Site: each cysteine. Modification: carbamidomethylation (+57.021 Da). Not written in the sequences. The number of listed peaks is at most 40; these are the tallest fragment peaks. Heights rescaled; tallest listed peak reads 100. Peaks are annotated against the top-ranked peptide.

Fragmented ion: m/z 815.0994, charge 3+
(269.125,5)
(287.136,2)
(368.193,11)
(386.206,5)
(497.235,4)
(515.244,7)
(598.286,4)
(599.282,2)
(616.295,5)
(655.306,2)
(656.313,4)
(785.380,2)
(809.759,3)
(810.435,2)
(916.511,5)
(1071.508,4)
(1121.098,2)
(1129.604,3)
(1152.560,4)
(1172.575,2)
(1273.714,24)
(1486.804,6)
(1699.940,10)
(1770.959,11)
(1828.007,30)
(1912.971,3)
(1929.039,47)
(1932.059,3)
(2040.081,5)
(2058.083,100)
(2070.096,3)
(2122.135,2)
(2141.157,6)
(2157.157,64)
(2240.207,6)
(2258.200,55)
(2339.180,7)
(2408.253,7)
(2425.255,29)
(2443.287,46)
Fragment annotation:
2058.083 → y19
2157.157 → y20
2258.200 → y21
1929.039 → y18
2443.287 → p
1828.007 → y17
1273.714 → y11
1770.959 → y16
368.193 → b4-H2O
1699.940 → y15
515.244 → b5
2240.207 → y21-H2O
916.511 → y8
269.125 → b3-H2O
386.206 → b4
2040.081 → y19-H2O
616.295 → b6
497.235 → b5-H2O
598.286 → b6-H2O
1071.508 → b11
1152.560 → b12-H2O
1129.604 → y21 2+
287.136 → b3
1121.098 → y21-NH3 2+
655.306 → b7-H2O
Putative peptide: NATVETGANVNVPLFINEGDKIK (99%)
PTMs: none
Elemental formula: C107H175N29O36
Monoisotopic mass: 2442.2755 Da
Error: +0.4 ppm
Matched intensity: 85%
Bonds covered: 10 of 22
From protein: Elongation factor P (efp, A5FFT9)
Species: Flavobacterium johnsoniae
Observed mass: 2442.276 Da
Residues the ladder does not order: N1-A2, N9-N11, P13-F15, I16-K23

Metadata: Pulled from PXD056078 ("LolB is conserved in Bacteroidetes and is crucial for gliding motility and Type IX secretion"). The origin of the sample is Flavobacterium johnsoniae. Digest: trypsin. Instrument = timsTOF Pro.